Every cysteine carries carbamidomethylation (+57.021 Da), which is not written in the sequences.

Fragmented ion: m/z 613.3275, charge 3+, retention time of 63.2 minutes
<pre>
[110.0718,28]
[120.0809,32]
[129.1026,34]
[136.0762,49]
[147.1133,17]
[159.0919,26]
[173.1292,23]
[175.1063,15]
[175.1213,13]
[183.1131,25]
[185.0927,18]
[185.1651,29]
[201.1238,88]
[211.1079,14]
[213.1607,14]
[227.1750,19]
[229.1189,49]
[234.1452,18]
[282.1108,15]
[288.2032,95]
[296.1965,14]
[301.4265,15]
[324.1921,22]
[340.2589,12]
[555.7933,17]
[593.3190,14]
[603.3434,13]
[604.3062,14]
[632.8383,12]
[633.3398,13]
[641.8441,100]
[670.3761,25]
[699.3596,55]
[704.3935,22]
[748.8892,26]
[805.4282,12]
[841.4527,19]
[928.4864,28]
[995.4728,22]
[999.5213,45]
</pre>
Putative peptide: EVIVDPSVASHTLSN[Deamidated]LR
Estimated confidence: 99%
Alternative assignments: none in contention
PTMs: deamidation on N15
Formula: C79H132N22O28
Precursor error: +1.4 ppm
Matched intensity: 65%
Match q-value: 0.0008
Species: Danio rerio
Neutral mass: 1836.961 Da
Residues whose order the peaks leave open: E1-V2, S7-V8, L13-N15
Annotation:
Imm-H 110.0718
y1 175.1213
internal PS 185.0927
internal VI-CO 185.1651
a2 201.1238
b2-H2O 211.1079
internal VI 213.1607
b2 229.1189
y2 288.2032
b3-H2O 324.1921
y11(2+) 593.3190
y5 603.3434
y12-H2O(2+) 632.8383
y12-H2O(2+) 13C 633.3398
y12(2+) 641.8441
y13(2+) 699.3596
y6 704.3935
y14(2+) 748.8892
y15(2+) 805.4282
y7 841.4527
y8 928.4864
y9 999.5213

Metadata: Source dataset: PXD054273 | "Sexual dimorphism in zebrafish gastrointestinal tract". Organism(s): Danio rerio. Recorded for this sample: material: gastrointestinal tract. Proteins were subjected to digestion with trypsin. Recorded with HCD fragmentation (instrument: Q Exactive HF).